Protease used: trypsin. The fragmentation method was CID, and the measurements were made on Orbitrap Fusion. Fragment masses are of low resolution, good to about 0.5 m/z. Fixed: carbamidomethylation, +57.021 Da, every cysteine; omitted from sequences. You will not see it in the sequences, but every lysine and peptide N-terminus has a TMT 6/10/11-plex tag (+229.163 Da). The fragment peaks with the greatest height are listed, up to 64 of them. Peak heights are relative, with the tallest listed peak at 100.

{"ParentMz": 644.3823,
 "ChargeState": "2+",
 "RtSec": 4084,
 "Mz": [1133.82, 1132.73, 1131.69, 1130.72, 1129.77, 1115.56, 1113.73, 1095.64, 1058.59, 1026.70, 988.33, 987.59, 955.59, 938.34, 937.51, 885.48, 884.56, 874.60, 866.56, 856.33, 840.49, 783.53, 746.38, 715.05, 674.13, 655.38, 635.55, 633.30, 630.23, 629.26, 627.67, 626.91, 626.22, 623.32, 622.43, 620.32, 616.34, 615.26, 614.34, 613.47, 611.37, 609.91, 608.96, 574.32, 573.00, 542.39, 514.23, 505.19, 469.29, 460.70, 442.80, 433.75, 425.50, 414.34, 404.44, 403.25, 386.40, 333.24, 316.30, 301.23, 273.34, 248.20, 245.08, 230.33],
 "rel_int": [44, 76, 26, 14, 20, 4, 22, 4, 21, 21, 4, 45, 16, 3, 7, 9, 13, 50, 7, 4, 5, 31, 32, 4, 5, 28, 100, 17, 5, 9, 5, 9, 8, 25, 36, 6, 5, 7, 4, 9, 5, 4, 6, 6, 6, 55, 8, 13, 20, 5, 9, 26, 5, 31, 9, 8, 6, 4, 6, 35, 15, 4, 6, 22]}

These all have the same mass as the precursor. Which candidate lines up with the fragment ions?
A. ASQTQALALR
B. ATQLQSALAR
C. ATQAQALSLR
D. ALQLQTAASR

Choose D, ALQLQTAASR.

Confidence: very strong
Assigned peaks:
635.55  p-H2O^2
542.39  b3
874.60  y8
987.59  y9
301.23  b1
746.38  y7
414.34  b2
783.53  b5
655.38  b4
1113.73  b9
1026.70  b8
633.30  y6
955.59  b7
273.34  a1
884.56  b6
505.19  y5
885.48  b6 isotope
404.44  y4
615.26  y6-H2O
937.51  b7-H2O
866.56  b6-H2O
386.40  a2
245.08  y2-NH3
1095.64  b9-H2O
333.24  y3
938.34  b7-H2O isotope